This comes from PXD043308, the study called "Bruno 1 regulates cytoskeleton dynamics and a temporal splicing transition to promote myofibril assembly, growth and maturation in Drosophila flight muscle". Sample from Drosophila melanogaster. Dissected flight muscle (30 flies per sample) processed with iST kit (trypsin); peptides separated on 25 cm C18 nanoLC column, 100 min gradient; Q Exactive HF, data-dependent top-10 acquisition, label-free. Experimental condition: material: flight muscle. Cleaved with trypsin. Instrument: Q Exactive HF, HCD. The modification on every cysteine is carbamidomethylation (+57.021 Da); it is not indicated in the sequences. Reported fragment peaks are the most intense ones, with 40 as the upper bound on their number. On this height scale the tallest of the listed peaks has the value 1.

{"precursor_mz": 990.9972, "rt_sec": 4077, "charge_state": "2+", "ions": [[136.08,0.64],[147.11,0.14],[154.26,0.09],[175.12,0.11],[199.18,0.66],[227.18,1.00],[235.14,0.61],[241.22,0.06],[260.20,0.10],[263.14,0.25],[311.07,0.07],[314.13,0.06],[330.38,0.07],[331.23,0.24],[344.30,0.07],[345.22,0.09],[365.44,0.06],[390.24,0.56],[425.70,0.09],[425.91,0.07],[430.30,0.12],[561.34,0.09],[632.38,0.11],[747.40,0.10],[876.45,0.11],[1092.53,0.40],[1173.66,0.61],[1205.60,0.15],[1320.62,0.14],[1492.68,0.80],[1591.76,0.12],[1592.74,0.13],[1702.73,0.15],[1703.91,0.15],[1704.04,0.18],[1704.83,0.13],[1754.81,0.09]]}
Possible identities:
- IIYVGDDLTDEDAMVALK, probability 99%
Mods: none
Elemental formula: C87H141N19O31S
Calculated monoisotopic mass: 1979.9762 Da
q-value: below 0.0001
From protein: BcDNA.GH08860 (Tps1, Q9Y119)
Assigned peaks: 136.08 (immonium Y), 147.11 (y(1)), 199.18 (a(2)), 227.18 (b(2)), 235.14 (internal YV-CO), 260.20 (y(2)), 263.14 (internal YV), 331.23 (y(3)), 390.24 (b(3)), 430.30 (y(4)), 561.34 (y(5)), 632.38 (y(6)), 747.40 (y(7)), 876.45 (y(8)), 1092.53 (y(10)), 1205.60 (y(11)), 1320.62 (y(12)), 1492.68 (y(14)), 1591.76 (y(15)), 1754.81 (y(16))